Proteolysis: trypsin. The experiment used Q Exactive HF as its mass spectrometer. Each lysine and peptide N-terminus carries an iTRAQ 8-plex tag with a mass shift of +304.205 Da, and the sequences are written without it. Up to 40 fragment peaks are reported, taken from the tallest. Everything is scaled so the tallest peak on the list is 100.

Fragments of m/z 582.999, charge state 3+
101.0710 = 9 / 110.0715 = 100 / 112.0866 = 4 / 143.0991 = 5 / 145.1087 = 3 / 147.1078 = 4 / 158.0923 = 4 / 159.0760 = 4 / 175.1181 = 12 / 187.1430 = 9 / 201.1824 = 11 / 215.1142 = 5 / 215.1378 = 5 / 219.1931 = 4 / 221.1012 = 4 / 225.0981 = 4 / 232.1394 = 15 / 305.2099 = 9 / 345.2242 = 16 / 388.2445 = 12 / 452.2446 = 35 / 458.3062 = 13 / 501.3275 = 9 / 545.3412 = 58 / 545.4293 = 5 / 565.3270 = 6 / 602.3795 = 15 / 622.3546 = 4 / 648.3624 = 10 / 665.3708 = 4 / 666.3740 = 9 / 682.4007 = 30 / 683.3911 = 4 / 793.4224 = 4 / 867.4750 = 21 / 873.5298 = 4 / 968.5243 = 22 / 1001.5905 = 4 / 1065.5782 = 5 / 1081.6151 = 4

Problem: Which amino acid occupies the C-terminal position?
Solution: Arginine (R).

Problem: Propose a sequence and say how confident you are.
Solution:
#1 M[Oxidation]LTLTGQHSIIGR - 99%

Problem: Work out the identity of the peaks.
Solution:
101.07: imm Q
110.07: imm H
112.09: imm R-NH3
158.09: y1-NH3+
159.08: int(TG)
175.12: y1+
187.14: int(LT-CO)
215.11: y2-NH3+
215.14: int(LT)
225.10: int(HS)
232.14: y2+
305.21: intact tag
345.22: y3+
452.24: b1+
458.31: y4+
501.33: b2-CH4SO+
545.34: y5+
565.33: b2+
602.38: b3-CH4SO+
648.36: y12++
665.37: y6-NH3+
666.37: b3+
682.40: y6+
793.42: y7-NH3+
867.48: y8+
873.53: b6-CH4SO+
968.52: y9+
1001.59: b7-CH4SO+
1065.58: b7+
1081.62: y10+